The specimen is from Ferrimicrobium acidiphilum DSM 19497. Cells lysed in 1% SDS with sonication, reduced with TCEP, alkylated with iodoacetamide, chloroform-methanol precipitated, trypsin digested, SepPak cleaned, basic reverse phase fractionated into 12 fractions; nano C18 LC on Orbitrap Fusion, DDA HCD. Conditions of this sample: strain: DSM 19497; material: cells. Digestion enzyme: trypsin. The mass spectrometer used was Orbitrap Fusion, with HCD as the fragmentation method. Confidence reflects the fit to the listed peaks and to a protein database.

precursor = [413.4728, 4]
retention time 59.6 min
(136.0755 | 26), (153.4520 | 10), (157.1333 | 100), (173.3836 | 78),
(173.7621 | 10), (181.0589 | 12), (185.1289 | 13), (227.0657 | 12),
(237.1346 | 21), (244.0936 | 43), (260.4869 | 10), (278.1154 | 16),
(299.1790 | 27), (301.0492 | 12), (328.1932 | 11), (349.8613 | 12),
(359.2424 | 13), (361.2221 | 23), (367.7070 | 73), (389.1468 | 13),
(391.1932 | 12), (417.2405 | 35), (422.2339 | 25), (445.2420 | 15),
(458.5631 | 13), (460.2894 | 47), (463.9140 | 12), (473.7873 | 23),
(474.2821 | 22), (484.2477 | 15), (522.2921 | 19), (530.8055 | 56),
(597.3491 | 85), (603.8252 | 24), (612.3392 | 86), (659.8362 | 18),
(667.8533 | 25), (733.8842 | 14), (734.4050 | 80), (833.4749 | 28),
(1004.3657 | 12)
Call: AIDQYNLVHHVVSR
Conf.: very high
Next best: none in contention
PTMs: none | Formula: C73H115N23O21 | Monoisotopic mass: 1649.8638 Da | Share of listed intensity explained: 73% | Protein match: Propanediol diffusion facilitator (pduF, A0A0D8FQ22) | Precursor neutral mass: 1649.862 Da | Residues whose order the peaks leave open: A1-I2, D3-Q4, S13-R14
Marked peaks:
(136.0755 | 26) imm Y, (153.4520 | 10) ?, (157.1333 | 100) a2, (173.3836 | 78) ?,
(173.7621 | 10) ?, (181.0589 | 12) ?, (185.1289 | 13) b2, (227.0657 | 12) ?,
(237.1346 | 21) VH internal, (244.0936 | 43) DQ internal, (260.4869 | 10) ?, (278.1154 | 16) YN internal,
(299.1790 | 27) y5^2+, (301.0492 | 12) ?, (328.1932 | 11) ?, (349.8613 | 12) ?,
(359.2424 | 13) ?, (361.2221 | 23) y3, (367.7070 | 73) y6^2+, (389.1468 | 13) ?,
(391.1932 | 12) ?, (417.2405 | 35) y7^2+, (422.2339 | 25) ?, (445.2420 | 15) ?,
(458.5631 | 13) ?, (460.2894 | 47) y4, (463.9140 | 12) b12^3+, (473.7873 | 23) y8^2+,
(474.2821 | 22) ?, (484.2477 | 15) ?, (522.2921 | 19) y9-NH3^2+, (530.8055 | 56) y9^2+,
(597.3491 | 85) y5, (603.8252 | 24) y10-NH3^2+, (612.3392 | 86) y10^2+, (659.8362 | 18) ?,
(667.8533 | 25) y11-NH3^2+, (733.8842 | 14) y12^2+, (734.4050 | 80) y6, (833.4749 | 28) y7,
(1004.3657 | 12) ?